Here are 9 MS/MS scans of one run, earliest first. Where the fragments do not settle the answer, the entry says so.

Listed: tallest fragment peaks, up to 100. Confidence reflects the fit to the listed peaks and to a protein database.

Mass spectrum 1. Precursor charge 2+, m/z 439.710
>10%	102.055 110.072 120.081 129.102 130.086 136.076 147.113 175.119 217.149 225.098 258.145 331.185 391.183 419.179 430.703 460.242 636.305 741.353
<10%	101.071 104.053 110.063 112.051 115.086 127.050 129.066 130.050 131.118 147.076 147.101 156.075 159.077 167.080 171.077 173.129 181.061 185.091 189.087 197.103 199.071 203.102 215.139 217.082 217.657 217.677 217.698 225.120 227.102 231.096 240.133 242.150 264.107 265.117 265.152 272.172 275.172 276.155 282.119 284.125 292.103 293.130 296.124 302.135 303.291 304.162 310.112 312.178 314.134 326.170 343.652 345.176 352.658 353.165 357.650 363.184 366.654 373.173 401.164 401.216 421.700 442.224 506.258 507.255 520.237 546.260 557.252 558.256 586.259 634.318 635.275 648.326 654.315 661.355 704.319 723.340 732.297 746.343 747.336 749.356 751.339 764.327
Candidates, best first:
1) HSGHPSEK | secure
Assigned peaks: y1 at 147.113, y2 at 276.155, y3 at 363.184, y4 at 460.242, y6 at 654.315, y7 at 741.353, b2 at 225.098, b3 at 282.119, b4 at 419.179, b6(2+) at 302.135, b7 at 732.297, b7(2+) at 366.654, y1-H2O at 129.102, y1-NH3 at 130.086, y2-H2O at 258.145, y3-H2O at 345.176, y4-H2O at 442.224, y6-H2O at 636.305, y7-H2O at 723.340, b3-H2O at 264.107, b4-H2O at 401.164, b6-H2O(2+) at 293.130, b7-H2O(2+) at 357.650, a2 at 197.103, a4 at 391.183, precursor-H2O(2+) at 430.703, internal-PS-H2O at 167.080, internal-PS at 185.091, internal-SE-CO at 189.087, internal-SE-H2O at 199.071, internal-SE at 217.082, internal-PSE-H2O at 296.124, internal-PSE at 314.134, imm. E at 102.055, imm. H at 110.072

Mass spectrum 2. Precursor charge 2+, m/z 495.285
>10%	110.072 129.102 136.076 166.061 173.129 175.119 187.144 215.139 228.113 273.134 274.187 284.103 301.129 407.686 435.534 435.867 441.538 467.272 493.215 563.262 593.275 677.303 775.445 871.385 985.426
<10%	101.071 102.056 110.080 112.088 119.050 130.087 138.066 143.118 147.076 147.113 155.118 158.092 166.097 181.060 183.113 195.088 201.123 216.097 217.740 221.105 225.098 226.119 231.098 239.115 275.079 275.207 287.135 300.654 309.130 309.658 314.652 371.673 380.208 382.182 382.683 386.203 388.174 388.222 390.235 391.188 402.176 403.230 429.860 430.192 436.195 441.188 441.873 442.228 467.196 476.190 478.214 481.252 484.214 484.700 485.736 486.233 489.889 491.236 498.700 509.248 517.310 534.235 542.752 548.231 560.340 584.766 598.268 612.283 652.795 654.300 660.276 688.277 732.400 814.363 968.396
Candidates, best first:
1) TISQAVN[Deamidated]KK | uncertain
Assigned peaks: y1 at 147.113, y2 at 275.207, y3 at 390.235, y5 at 560.340, y7(2+) at 388.222, b2 at 215.139, y1-H2O at 129.102, y1-NH3 at 130.087, a2 at 187.144, imm. Q at 101.071

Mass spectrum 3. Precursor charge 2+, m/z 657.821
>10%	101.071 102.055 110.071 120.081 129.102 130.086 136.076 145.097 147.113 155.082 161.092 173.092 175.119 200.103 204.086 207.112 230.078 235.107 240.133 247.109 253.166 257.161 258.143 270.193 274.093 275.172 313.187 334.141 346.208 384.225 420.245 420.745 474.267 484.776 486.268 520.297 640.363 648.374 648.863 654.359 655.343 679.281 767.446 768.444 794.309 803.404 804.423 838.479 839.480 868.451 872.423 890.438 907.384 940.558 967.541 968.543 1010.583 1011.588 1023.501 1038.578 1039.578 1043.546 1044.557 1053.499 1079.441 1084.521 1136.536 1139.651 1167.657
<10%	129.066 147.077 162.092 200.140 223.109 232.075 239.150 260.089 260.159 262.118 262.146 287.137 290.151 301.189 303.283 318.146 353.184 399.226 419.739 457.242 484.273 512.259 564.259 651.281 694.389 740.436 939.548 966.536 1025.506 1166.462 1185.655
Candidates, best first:
1) KTGQAPGYSYTAA | favoured
Assigned peaks: y2 at 161.092, b5 at 486.268, b8 at 803.404, b9 at 890.438, b10 at 1053.499, b9-H2O at 872.423, b11-H2O at 1136.536, a10 at 1025.506, imm. Q at 101.071, imm. Y at 136.076

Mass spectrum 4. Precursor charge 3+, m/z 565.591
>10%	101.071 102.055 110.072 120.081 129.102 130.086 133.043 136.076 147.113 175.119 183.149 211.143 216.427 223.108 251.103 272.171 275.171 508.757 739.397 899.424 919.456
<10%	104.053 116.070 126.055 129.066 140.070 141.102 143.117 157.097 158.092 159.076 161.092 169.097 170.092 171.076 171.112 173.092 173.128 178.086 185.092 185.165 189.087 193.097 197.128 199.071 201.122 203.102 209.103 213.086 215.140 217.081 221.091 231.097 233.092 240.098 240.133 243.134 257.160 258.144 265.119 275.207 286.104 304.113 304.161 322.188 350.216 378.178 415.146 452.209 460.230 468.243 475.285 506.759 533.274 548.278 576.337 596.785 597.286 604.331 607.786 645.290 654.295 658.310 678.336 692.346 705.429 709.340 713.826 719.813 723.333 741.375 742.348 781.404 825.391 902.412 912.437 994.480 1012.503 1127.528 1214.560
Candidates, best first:
1) SYETSDLC[Carbamidomethyl]YTAEKK | secure
Assigned peaks: y1 at 147.113, y2 at 275.207, y4 at 475.285, y5 at 576.337, y6 at 739.397, y7 at 899.424, y8 at 1012.503, y8(2+) at 506.759, y9 at 1127.528, y10 at 1214.560, y10(2+) at 607.786, y11(2+) at 658.310, b2 at 251.103, y1-H2O at 129.102, y1-NH3 at 130.086, y12-H2O(2+) at 713.826, b2-H2O at 233.092, a2 at 223.108, internal-TSD-H2O at 286.104, internal-TSD at 304.113, imm. E at 102.055, imm. C(cam) at 133.043, imm. Y at 136.076

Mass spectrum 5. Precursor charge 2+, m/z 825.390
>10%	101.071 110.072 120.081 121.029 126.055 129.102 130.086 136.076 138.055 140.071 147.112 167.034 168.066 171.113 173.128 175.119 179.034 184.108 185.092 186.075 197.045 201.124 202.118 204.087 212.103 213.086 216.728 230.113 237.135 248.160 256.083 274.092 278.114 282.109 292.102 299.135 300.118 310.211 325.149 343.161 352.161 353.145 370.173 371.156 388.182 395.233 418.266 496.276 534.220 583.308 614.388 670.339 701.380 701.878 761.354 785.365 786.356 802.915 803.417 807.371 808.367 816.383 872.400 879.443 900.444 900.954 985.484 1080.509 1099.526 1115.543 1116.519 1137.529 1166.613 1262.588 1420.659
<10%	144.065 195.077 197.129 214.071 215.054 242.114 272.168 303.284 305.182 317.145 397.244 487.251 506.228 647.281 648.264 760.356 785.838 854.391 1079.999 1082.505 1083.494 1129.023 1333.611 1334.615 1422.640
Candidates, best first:
1) QTSAYNISN[Deamidated]SSTFTK | secure
Assigned peaks: y1 at 147.112, y2 at 248.160, y3 at 395.233, y4 at 496.276, y5 at 583.308, y6 at 670.339, y7 at 785.365, y8 at 872.400, y9 at 985.484, y10 at 1099.526, y11 at 1262.588, y13 at 1420.659, y14(2+) at 761.354, b2 at 230.113, b3 at 317.145, b4 at 388.182, y1-H2O at 129.102, y1-NH3 at 130.086, y8-H2O at 854.391, y10-NH3 at 1082.505, b2-H2O at 212.103, b2-NH3 at 213.086, b3-H2O at 299.135, b3-NH3 at 300.118, b4-H2O at 370.173, b4-NH3 at 371.156, b5-NH3 at 534.220, b6-H2O at 647.281, b6-NH3 at 648.264, b7-H2O at 760.356, a1 at 101.071, a2 at 202.118, precursor-H2O(2+) at 816.383, internal-IS-CO at 173.128, internal-IS at 201.124, internal-YN at 278.114, imm. F at 120.081, imm. Y at 136.076

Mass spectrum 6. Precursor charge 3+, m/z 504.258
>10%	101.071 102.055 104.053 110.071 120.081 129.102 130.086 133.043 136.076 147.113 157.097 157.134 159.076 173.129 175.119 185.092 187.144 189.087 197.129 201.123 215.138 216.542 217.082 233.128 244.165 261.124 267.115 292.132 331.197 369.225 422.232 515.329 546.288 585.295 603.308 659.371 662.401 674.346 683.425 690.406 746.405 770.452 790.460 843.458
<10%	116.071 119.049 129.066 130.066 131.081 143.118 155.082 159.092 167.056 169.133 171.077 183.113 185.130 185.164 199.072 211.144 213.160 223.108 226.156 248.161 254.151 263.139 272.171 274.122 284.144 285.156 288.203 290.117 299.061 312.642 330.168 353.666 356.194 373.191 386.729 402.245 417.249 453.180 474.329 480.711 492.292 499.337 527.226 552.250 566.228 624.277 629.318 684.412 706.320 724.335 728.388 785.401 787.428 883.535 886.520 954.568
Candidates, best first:
1) TGMYVATLAGSQSPK | secure
Assigned peaks: y1 at 147.113, y2 at 244.165, y3 at 331.197, y5 at 546.288, y6 at 603.308, y7 at 674.346, y8 at 787.428, b2 at 159.076, b3 at 290.117, b4 at 453.180, b5 at 552.250, b7 at 724.335, y1-H2O at 129.102, y1-NH3 at 130.086, y2-H2O at 226.156, y3-H2O(2+) at 157.097, y6-H2O at 585.295, b7-H2O at 706.320, a2 at 131.081, imm. Q at 101.071, imm. M at 104.053, imm. Y at 136.076

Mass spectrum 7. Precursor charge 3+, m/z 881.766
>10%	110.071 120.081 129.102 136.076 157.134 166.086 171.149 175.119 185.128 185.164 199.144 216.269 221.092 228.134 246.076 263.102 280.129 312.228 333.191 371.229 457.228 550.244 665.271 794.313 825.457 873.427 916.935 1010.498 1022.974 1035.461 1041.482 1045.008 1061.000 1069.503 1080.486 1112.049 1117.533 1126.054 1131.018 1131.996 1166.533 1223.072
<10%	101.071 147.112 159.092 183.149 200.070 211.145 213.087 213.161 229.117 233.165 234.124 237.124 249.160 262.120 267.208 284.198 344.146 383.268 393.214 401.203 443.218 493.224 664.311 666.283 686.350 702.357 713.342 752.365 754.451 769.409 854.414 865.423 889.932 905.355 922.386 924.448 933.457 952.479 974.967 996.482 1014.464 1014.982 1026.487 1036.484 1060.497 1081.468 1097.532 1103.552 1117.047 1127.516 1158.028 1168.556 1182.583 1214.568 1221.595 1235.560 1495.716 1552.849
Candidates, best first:
1) VVLATDPDADRLAAAELQEN[Deamidated]GC[Carbamidomethyl]WK | secure
Assigned peaks: y1 at 147.112, y2 at 333.191, y3 at 493.224, y4 at 550.244, y5 at 665.271, y6 at 794.313, y8 at 1035.461, y16(2+) at 916.935, y18(2+) at 1022.974, y19(2+) at 1080.486, y20(2+) at 1131.018, y21(2+) at 1166.533, y22(2+) at 1223.072, b2 at 199.144, b3 at 312.228, b4 at 383.268, y1-H2O at 129.102, y7-NH3 at 905.355, y18-NH3(2+) at 1014.464, y21-NH3(2+) at 1158.028, y22-NH3(2+) at 1214.568, a2 at 171.149, internal-LA-CO at 157.134, internal-LA at 185.128, internal-VL-CO at 185.164, internal-DP at 213.087, internal-VL at 213.161, internal-VLA at 284.198, internal-LATD at 401.203, imm. Q at 101.071, imm. W at 159.092

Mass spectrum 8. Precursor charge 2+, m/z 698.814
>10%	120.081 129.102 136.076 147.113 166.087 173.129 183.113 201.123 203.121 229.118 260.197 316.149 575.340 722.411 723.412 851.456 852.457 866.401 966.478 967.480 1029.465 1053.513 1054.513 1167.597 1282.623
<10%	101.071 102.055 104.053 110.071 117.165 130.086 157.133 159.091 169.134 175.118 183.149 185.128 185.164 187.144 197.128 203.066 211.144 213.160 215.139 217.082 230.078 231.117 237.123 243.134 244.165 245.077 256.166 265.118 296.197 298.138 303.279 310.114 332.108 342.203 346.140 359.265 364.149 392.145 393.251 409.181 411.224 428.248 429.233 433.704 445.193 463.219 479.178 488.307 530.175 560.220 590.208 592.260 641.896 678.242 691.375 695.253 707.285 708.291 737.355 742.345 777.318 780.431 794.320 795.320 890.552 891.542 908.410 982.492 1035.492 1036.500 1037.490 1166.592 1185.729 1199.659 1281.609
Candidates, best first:
1) DGHVSLQEYMAF | probable
Assigned peaks: y1 at 166.087, y2 at 237.123, b3 at 310.114, b4 at 409.181, b7 at 737.355, b8 at 866.401, b8(2+) at 433.704, b9 at 1029.465, imm. Q at 101.071, imm. E at 102.055, imm. M at 104.053, imm. H at 110.071, imm. F at 120.081, imm. Y at 136.076

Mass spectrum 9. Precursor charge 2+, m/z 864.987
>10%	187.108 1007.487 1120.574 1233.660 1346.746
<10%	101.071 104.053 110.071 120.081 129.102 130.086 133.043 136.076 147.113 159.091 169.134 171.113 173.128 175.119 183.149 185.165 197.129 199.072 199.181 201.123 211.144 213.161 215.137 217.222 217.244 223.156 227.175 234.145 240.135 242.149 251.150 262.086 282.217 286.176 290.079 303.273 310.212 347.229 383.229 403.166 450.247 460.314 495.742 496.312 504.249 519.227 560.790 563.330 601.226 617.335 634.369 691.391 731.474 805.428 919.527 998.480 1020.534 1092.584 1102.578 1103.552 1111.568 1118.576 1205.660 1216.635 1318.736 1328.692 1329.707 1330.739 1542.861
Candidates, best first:
1) HIAQLAGNSDLILPVPA | secure
Assigned peaks: y2 at 187.108, y3 at 286.176, y4 at 383.229, y5 at 496.312, b2 at 251.150, b4 at 450.247, b5 at 563.330, b6 at 634.369, b7 at 691.391, b8 at 805.428, b10 at 1007.487, b10(2+) at 504.249, b11 at 1120.574, b11(2+) at 560.790, b12 at 1233.660, b12(2+) at 617.335, b13 at 1346.746, b15 at 1542.861, b10-NH3(2+) at 495.742, b11-NH3 at 1103.552, b12-NH3 at 1216.635, b13-NH3 at 1329.707, a2 at 223.156, a11 at 1092.584, a12 at 1205.660, internal-PV-CO at 169.134, internal-LP-CO at 183.149, internal-PV at 197.129, internal-LI-CO at 199.181, internal-LP at 211.144, internal-LI at 227.175, internal-QL at 242.149, internal-LPV at 310.212, imm. Q at 101.071, imm. H at 110.071

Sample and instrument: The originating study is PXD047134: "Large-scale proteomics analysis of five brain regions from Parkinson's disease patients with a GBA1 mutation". Sample from Homo sapiens. Conditions of this sample: material: brain tissue; clinical group: idiopathic Parkinson's disease. Digestion protease: trypsin. Which instrument and fragmentation? Q Exactive HF and HCD.